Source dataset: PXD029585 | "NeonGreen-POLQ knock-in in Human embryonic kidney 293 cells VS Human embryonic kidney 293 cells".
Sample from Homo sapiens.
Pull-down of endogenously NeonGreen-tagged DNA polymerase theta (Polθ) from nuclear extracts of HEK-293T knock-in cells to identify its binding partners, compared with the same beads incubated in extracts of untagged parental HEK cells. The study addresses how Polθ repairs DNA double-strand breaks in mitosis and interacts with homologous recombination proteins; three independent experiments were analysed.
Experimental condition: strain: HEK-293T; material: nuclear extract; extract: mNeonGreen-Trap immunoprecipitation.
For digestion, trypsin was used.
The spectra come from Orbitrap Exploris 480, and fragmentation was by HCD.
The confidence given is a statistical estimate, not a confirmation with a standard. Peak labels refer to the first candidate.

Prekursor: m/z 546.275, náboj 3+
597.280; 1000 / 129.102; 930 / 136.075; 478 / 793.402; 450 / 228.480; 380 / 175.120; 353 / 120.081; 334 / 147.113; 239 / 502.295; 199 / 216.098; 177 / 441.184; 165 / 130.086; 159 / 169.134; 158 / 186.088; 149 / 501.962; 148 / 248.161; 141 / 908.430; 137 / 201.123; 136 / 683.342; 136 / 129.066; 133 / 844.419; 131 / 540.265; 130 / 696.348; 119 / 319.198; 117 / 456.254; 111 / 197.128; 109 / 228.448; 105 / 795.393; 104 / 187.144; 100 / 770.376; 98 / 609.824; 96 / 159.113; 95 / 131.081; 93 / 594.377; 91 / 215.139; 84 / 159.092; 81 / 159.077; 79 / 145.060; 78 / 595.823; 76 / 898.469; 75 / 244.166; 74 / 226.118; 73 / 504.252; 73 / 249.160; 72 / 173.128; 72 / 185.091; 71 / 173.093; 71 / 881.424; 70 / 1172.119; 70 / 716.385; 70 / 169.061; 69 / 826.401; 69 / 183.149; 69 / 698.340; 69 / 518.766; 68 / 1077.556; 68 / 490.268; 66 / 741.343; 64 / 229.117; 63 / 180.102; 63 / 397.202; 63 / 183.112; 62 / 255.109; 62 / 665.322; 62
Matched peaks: 136.075 = imm(Y), 145.060 = b2, 175.120 = y1, 255.109 = b3-H2O, 397.202 = y7++, 441.184 = y3, 518.766 = y9++, 540.265 = y4, 597.280 = y5, 696.348 = y6, 793.402 = y7, 826.401 = b8-H2O, 844.419 = b8, 908.430 = y8
Best match: GSQTNLKDPVGVYCR (almost certain, 99%)
Modifications: none
Molecular formula: C69H113N21O23S
Matched intensity: 34%
Bonds covered: 9 of 14
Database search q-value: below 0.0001
From protein: Kinesin-like protein KIF23 (KIF23, Q02241)
Organism: Homo sapiens
Precursor neutral mass: 1635.803 Da